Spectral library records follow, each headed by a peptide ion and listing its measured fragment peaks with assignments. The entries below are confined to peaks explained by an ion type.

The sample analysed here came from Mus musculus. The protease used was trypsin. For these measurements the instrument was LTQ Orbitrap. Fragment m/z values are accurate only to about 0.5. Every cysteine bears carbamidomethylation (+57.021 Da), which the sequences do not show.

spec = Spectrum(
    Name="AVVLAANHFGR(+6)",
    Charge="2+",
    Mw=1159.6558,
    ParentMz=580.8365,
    mzs=np.array([270.19, 383.11, 385.22, 389.68, 446.24, 454.20, 495.62, 507.21, 522.17, 525.30, 572.10, 636.19, 707.31, 776.34, 777.50, 778.30, 891.35, 923.35, 980.47]),
    intensities=np.array([180, 99, 281, 176, 467, 133, 993, 238, 226, 96, 974, 473, 953, 200, 121, 999, 429, 146, 74]),
    ion=["b3", "b4", "y3", "y7(2+)", "y8(2+)", "b5", "y9(2+)", "b6-18", "y4", "b6", "parent-18(2+)", "y5", "y6", "b8", "b8 13C", "y7", "y8", "b9", "b10"]
)
Confidence: high

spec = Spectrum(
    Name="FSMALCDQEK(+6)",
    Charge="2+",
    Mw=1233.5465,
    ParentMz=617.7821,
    mzs=np.array([348.07, 366.08, 393.09, 409.11, 419.00, 437.01, 500.79, 522.13, 525.21, 531.98, 550.29, 608.54, 667.24, 685.18, 710.10, 780.27, 798.36, 825.06, 869.25, 953.41, 1000.32, 1064.29, 1082.24]),
    intensities=np.array([140, 55, 55, 75, 39, 154, 230, 85, 261, 141, 146, 629, 28, 999, 57, 43, 583, 52, 663, 52, 300, 39, 85]),
    ion=["b3-18", "b3", "y3-17", "a4", "b4-18", "b4", "y8(2+)", "a5", "y4", "b5-18", "b5", "parent-18(2+)", "y5-18", "y5", "b6", "y6-18", "y6", "b7", "y7", "b8", "y8", "b9-18", "b9"]
)
Confidence: high